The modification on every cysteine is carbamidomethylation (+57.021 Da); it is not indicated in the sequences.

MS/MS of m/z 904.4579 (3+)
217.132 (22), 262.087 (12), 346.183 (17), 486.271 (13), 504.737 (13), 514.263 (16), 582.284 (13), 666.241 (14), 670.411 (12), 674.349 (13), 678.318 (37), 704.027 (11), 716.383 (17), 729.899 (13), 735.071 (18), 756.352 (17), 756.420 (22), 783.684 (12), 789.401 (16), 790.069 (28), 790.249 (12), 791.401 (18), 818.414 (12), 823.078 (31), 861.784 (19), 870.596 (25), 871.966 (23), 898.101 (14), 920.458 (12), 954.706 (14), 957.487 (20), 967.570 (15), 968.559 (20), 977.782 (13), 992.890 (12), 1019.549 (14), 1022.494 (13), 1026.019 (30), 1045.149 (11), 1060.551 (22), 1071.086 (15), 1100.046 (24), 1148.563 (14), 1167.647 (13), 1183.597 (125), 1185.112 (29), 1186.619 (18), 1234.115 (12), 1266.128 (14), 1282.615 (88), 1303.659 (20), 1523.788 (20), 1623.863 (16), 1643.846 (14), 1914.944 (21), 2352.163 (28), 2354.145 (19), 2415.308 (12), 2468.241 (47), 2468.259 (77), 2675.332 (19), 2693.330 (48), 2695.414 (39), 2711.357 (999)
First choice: MLTPAFHYDILKPYTEIMADSVR
Confidence: 90%
Modifications: none
Formula: C124H191N29O35S2
Error: +0.7 ppm
Bonds covered: 8 of 22
From protein: Cytochrome P450 4A12A (Cyp4a12a, Q91WL5)
Location: 143-165
Neutral mass: 2710.352 Da
Assignments:
346.18: b3+
486.27: a5+
514.26: b5+
678.32: y6+
789.40: y20+++
791.40: y7+
823.08: y21+++
920.46: y8+
957.49: y16++
1026.02: y17++
1183.60: y20++
1234.12: y21++
2711.36: p+

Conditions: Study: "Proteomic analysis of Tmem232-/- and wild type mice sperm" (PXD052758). Sample from Mus musculus. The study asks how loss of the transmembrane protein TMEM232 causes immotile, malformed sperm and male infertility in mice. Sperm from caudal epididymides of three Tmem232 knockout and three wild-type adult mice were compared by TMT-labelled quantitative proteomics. Experimental condition: material: sperm from caudal epididymis; time: 8 weeks old; multiplexed genotypes: Tmem232 knockout and wild type. The sample was digested using trypsin. Instrument: timsTOF Pro. The software merged each recognised isotope cluster into one peak at charge 1.